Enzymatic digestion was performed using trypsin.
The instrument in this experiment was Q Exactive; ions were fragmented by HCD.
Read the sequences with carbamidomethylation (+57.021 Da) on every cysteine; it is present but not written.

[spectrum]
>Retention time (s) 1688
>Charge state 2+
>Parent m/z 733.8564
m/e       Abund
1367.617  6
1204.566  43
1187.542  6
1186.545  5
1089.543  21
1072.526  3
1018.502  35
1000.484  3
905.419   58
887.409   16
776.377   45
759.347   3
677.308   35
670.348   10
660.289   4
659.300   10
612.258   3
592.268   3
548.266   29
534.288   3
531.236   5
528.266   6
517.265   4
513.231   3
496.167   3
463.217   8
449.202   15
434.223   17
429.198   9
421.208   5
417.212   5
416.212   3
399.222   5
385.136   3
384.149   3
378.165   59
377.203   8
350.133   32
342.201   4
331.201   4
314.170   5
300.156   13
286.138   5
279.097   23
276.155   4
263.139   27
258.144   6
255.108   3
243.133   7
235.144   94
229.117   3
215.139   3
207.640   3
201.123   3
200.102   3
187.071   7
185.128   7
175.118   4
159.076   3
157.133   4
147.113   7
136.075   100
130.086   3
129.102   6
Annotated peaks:
| m/z | ion |
|---|---|
| 147.113 | y1 +K |
| 276.155 | y2 +E |
| 377.203 | y3 +T |
| 434.223 | y4 +G |
| 548.266 | y5 +N |
| 677.308 | y6 +E |
| 776.377 | y7 +V |
| 905.419 | y8 +E |
| 1018.502 | y9 +L |
| 1089.543 | y10 +A |
| 1204.566 | y11 +D |
| 263.139 | b2 +VY |
| 378.165 | b3 +D |
| 449.202 | b4 +A |
| 129.102 | y1-H2O |
| 130.086 | y1-NH3 |
| 258.144 | y2-H2O |
| 416.212 | y4-H2O |
| 531.236 | y5-NH3 |
| 659.300 | y6-H2O |
| 759.347 | y7-NH3 |
| 887.409 | y8-H2O |
| 1000.484 | y9-H2O |
| 1187.542 | y11-NH3 |
| 235.144 | a2 |
| 421.208 | a4 |
| 157.133 | internal-AL-CO |
| 159.076 | internal-GT |
| 185.128 | internal-AL |
| 187.071 | internal-DA |
| 201.123 | internal-EV-CO |
| 215.139 | internal-LE-CO |
| 229.117 | internal-EV |
| 243.133 | internal-LE |
| 279.097 | internal-YD |
| 300.156 | internal-DAL |
| 314.170 | internal-ALE |
| 342.201 | internal-LEV |
| 350.133 | internal-YDA |
| 429.198 | internal-DALE |
| 463.217 | internal-YDAL |
| 136.075 | immonium Y |
Candidates, best first:
  VYDALEVENGTEK: firm, 99%
Chemical formula: C63H99N15O25
Calculated mass: 1465.6937 Da
Error: +3.1 ppm
Backbone bonds with an ion: 11 of 12
Order not fixed by the main ion series: V1-Y2